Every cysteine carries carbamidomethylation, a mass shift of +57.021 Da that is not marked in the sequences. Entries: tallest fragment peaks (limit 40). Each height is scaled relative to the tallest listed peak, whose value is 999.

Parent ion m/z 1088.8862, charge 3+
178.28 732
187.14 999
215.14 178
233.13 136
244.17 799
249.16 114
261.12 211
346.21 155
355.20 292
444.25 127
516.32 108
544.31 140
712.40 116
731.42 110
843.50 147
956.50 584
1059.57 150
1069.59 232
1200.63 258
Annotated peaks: 244.17 -> y2+ +PK, 444.25 -> y4+ +AE, 956.50 -> y9+, 1069.59 -> y10+ +L, 1200.63 -> y11+ +M, 544.31 -> b5+, 843.50 -> b8+ +SVL, 1059.57 -> b10+ +TD, 355.20 -> y3-H2O+, 712.40 -> b7-H2O+, 516.32 -> a5+, 187.14 -> LT-CO internal, 215.14 -> LT internal, 233.13 -> PY-CO internal, 261.12 -> PY internal
Hits:
#1 GLPYISVLTDPTMGGVSASFAMLGDLNIAEPK (90%)
Formula: C146H234N34O46S2; Monoisotopic mass: 3263.6458 Da; Precursor mass error: -2.8 ppm; Backbone bonds with an ion: 8 of 31; Protein: Acetyl-coenzyme A carboxylase carboxyl transferase subunit beta (accD, P0A9Q6); Location: 191-222; Organism: Escherichia coli; Neutral mass: 3263.637 Da; Order taken from the database: G1-I5, S6-L8, T9-D10, P11-A21, G24-I28, A29-E30, P31-K32

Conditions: The sample was sourced from Escherichia coli. Recorded for this sample: run type: fraction series; strain: K12; material: affinity pull-down eluate from cell lysate; genotype: SPA-tagged nusG; treatment: anti-FLAG pull-down, bait NusG; extract: sulfo-SDA crosslinked tryptic peptides, peptide size exclusion fraction; fraction: SEC fraction 06. The digestion used trypsin. The instrument in this experiment was Orbitrap Fusion Lumos.